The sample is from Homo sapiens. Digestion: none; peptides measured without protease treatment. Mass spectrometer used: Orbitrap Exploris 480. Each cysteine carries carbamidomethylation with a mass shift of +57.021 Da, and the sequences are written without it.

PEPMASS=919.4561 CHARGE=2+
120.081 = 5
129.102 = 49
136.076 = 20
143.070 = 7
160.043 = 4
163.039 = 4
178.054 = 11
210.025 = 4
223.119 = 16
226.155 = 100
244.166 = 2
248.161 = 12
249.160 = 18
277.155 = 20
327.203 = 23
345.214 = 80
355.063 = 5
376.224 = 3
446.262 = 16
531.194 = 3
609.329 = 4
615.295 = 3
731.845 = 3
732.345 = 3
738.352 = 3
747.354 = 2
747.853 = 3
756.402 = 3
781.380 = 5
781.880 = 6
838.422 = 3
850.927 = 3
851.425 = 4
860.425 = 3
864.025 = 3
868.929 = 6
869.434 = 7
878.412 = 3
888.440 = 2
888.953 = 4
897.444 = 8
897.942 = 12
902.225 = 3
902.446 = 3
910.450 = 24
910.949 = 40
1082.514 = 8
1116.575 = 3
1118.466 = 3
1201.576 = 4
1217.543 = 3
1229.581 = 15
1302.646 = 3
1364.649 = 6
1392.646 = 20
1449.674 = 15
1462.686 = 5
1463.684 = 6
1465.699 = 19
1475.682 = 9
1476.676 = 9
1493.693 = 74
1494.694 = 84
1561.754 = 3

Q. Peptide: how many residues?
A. A total of 15 residues.

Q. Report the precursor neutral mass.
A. It is 1836.898 Da, since (m/z − 1.00728) × 2 gives that value.

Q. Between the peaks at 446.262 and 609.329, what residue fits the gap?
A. Gap: 163.067 | Match: tyrosine (Y) | Residue mass: 163.063

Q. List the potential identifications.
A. YLVCGERGFFYTPKT, probability 99%

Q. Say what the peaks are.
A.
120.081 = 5 Imm-F
129.102 = 49 ?
136.076 = 20 Imm-Y
143.070 = 7 ?
160.043 = 4 ?
163.039 = 4 ?
178.054 = 11 ?
210.025 = 4 ?
223.119 = 16 ?
226.155 = 100 internal PK
244.166 = 2 ?
248.161 = 12 y2
249.160 = 18 a2
277.155 = 20 b2
327.203 = 23 y3-H2O
345.214 = 80 y3
355.063 = 5 ?
376.224 = 3 b3
446.262 = 16 y4
531.194 = 3 ?
609.329 = 4 y5
615.295 = 3 b10++
731.845 = 3 y12++
732.345 = 3 y12++ isotope
738.352 = 3 b12-H2O++
747.354 = 2 b12++
747.853 = 3 b12++ isotope
756.402 = 3 y6
781.380 = 5 y13++
781.880 = 6 y13++ isotope
838.422 = 3 ?
850.927 = 3 b14-H2O++
851.425 = 4 b14-H2O++ isotope
860.425 = 3 ?
864.025 = 3 ?
868.929 = 6 ?
869.434 = 7 ?
878.412 = 3 ?
888.440 = 2 ?
888.953 = 4 ?
897.444 = 8 ?
897.942 = 12 ?
902.225 = 3 ?
902.446 = 3 ?
910.450 = 24 prec-H2O++
910.949 = 40 prec-NH3++
1082.514 = 8 b9
1116.575 = 3 ?
1118.466 = 3 ?
1201.576 = 4 ?
1217.543 = 3 ?
1229.581 = 15 b10
1302.646 = 3 y11
1364.649 = 6 a11
1392.646 = 20 b11
1449.674 = 15 ?
1462.686 = 5 y12
1463.684 = 6 y12 isotope
1465.699 = 19 a12
1475.682 = 9 b12-H2O
1476.676 = 9 b12-NH3
1493.693 = 74 b12
1494.694 = 84 b12 isotope
1561.754 = 3 y13

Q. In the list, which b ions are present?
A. b2, b3, b9, b10, b11 and b12.

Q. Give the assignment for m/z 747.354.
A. The peak at m/z 747.354 is assigned to b12++, which represents the first 12 residues (YLVCGERGFFYT), charge 2+.

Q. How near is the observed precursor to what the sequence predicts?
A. A theoretical m/z of 919.4507 puts the error at +5.8 ppm.